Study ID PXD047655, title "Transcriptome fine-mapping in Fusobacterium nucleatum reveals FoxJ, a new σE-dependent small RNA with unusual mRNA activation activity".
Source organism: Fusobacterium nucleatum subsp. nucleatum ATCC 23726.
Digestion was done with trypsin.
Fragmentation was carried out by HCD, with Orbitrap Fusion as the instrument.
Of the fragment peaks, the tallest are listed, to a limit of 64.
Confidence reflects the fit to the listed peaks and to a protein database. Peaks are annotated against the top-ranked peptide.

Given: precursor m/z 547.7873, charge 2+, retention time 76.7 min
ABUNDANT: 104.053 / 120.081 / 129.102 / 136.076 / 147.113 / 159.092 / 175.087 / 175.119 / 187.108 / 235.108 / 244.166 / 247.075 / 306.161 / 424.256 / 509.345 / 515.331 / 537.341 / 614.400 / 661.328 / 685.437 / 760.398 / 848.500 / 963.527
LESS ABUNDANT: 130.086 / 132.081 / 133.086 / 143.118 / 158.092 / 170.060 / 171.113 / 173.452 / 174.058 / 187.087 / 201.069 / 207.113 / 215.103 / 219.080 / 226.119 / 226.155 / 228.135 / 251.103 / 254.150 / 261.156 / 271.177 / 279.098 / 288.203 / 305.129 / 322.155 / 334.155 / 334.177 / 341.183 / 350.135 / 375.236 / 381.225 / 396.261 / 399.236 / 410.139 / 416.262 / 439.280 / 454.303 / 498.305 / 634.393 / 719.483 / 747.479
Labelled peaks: 136.076: imm(Y), 614.400: y5, 685.437: y6, 515.331: y4, 247.075: b2, 848.500: y7, 175.119: y1, 104.053: imm(M), 963.527: y8, 235.108: int YA, 219.080: a2, 410.139: b3, 416.262: y3, 271.177: y2-NH3, 207.113: int YA-CO, 350.135: int DYA, 251.103: int DY-CO, 279.098: int DY, 228.135: int VQ, 288.203: y2, 158.092: y1-NH3, 399.236: y3-NH3, 498.305: y4-NH3, 171.113: int AV, 334.177: int YAV, 143.118: int AV-CO
Suggested sequence: MDYAVVQLR (confidence 0.99)
Precursor error: +0.9 ppm | Share of listed intensity explained: 48% | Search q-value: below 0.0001 | Protein match: Methylenetetrahydrofolate--tRNA-(uracil-5-)-methyltransferase TrmFO (trmFO, Q8REM9) | Observed mass: 1093.560 Da